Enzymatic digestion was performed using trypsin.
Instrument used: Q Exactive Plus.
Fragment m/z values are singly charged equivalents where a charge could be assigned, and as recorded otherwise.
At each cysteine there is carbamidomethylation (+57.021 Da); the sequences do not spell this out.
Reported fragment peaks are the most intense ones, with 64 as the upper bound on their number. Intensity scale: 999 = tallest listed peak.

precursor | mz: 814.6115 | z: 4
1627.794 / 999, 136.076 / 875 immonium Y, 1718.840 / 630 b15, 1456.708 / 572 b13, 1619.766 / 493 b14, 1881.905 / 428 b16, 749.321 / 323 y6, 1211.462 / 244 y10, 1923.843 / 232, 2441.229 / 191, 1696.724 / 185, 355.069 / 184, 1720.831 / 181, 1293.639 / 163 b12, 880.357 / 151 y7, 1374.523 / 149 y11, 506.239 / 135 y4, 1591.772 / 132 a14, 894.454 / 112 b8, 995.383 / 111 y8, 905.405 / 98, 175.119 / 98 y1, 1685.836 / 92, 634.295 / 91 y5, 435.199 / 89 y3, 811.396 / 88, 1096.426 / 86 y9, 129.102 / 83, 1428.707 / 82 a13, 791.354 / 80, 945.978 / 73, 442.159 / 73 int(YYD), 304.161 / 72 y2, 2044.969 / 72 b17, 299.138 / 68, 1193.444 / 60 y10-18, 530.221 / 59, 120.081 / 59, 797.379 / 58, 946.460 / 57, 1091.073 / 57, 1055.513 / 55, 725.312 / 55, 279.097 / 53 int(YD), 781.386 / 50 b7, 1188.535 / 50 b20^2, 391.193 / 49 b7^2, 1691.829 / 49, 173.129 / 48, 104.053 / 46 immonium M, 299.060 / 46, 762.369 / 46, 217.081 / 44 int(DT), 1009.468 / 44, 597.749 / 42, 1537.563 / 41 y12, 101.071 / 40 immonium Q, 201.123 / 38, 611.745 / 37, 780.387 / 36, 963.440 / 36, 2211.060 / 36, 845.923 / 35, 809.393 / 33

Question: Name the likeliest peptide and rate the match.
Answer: GTKEDLHLPSTNYYVYYDTDMDQAMER [0.99]

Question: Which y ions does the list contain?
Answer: y1, y2, y3, y4, y5, y6, y7, y8, y9, y10, y11 and y12.